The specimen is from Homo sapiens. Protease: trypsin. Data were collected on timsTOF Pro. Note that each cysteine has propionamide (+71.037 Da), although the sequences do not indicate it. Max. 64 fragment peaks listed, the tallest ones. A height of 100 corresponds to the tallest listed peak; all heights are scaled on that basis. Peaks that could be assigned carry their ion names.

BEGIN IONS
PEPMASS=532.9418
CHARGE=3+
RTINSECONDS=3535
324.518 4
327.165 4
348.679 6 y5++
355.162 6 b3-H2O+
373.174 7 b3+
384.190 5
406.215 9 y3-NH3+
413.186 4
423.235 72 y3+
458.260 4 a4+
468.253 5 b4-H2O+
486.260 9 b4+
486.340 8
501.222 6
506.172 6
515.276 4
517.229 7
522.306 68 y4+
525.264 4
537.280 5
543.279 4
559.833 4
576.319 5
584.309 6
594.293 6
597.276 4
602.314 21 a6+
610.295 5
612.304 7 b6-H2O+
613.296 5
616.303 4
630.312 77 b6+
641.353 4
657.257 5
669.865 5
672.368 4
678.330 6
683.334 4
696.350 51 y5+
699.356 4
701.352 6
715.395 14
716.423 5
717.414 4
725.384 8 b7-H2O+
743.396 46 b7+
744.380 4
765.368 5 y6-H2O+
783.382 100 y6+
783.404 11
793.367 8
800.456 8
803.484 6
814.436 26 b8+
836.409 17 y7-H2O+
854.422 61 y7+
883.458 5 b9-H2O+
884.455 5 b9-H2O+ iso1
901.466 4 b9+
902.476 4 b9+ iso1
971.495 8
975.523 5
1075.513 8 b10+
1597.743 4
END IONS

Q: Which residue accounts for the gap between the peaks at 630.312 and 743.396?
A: Gap: 113.084 | Match: leucine or isoleucine (L/I) | Residue mass: 113.084

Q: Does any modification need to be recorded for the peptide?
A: None.

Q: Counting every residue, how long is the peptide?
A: Residues: 14.

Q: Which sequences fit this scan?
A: KEDISGIASCVFTR, 98%

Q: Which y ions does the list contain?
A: y3, y4, y5, y6 and y7.

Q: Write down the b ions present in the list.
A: b3, b4, b6, b7, b8, b9 and b10.